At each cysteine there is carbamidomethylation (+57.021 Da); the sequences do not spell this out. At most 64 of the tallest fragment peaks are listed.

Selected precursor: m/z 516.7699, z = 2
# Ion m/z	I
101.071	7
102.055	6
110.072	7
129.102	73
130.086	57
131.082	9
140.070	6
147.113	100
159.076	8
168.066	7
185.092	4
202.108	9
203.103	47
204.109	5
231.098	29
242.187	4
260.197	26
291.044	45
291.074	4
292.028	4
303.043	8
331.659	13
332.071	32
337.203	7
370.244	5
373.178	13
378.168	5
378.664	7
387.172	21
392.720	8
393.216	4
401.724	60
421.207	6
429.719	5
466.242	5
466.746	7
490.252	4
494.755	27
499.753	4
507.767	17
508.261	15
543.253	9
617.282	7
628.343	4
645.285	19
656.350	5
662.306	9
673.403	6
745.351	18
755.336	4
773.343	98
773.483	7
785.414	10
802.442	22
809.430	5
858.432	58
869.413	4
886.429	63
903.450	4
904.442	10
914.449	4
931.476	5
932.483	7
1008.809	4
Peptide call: TEEREQIK - confident, 99%
Modified residues: none; Formula: C42H73N13O17; Calculated mass: 1031.5247 Da; Bond coverage: 6 of 7; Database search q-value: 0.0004; Order taken from the database: R4-E5
Annotation: 147.11 y1; 773.34 b6; 129.10 y1-18; 886.43 b7; 401.72 y6^2; 858.43 a7; 130.09 y1-17; 203.10 a2; 231.10 b2; 260.20 y2; 802.44 y6; 387.17 b6^2; 645.29 b5; 745.35 a6; 507.77 parent-18^2; 508.26 parent-17^2; 785.41 y6-17; 543.25 internal-EREQ; 392.72 y6-18^2; 337.20 y5^2; 101.07 Imm-Q; 378.66 b6-17^2; 102.06 Imm-E; 673.40 y5; 378.17 b6-18^2; 466.24 y7^2; 370.24 y3-18; 931.48 y7; 755.34 b6-18; 393.22 y6-17^2; 242.19 y2-18; 914.45 y7-17

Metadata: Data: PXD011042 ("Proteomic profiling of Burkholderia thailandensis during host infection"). Species listed for the study: Homo sapiens and Burkholderia thailandensis. Sample details: extract: total lysate (input); fraction: gel band 10. Proteolysis was carried out with trypsin. Source instrument: Q Exactive.